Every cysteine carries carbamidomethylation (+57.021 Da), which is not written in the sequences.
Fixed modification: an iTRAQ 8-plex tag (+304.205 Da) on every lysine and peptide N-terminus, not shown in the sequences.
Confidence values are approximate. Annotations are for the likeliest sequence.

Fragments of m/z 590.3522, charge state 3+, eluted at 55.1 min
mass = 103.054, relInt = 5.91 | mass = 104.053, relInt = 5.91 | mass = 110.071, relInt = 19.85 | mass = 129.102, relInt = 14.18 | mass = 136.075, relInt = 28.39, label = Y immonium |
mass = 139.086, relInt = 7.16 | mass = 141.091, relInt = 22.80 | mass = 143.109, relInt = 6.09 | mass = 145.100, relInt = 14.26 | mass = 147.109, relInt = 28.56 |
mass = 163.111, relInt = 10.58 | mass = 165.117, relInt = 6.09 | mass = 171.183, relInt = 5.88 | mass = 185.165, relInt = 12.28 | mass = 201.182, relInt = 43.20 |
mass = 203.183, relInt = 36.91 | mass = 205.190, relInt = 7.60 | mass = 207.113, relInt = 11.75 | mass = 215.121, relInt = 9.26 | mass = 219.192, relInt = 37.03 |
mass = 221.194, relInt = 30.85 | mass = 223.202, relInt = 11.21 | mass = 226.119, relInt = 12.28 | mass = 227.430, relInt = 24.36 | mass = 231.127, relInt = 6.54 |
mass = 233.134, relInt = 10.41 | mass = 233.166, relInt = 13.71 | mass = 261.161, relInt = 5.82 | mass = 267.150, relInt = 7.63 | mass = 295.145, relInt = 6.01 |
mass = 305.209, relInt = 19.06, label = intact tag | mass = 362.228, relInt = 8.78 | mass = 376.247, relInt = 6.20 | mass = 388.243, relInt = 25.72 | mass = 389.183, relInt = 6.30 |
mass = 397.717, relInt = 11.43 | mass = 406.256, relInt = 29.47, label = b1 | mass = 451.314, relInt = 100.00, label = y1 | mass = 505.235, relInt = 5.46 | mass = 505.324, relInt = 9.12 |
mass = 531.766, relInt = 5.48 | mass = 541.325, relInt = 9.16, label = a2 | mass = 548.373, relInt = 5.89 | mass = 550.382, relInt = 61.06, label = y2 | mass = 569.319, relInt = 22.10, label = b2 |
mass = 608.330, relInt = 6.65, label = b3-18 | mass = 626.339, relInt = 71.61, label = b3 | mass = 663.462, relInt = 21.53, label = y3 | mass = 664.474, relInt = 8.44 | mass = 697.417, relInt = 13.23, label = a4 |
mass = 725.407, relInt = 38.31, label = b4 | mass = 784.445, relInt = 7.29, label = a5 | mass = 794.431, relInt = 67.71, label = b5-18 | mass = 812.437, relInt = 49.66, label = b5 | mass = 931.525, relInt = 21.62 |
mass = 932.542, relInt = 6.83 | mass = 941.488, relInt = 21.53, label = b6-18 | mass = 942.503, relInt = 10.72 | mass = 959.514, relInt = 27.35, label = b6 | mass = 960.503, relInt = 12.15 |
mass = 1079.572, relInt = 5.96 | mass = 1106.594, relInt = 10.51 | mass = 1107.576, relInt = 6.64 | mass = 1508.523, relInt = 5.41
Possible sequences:
#1 TYGVSFFLVK - near certain, 99%
Modified residues: only the fixed ones | Monoisotopic mass: 1768.0385 Da | Explained intensity: 49% | Stretches of unproven order: none

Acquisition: Source species: Capra hircus. The peptides come from proteins digested with trypsin. The spectra were recorded on Q Exactive HF.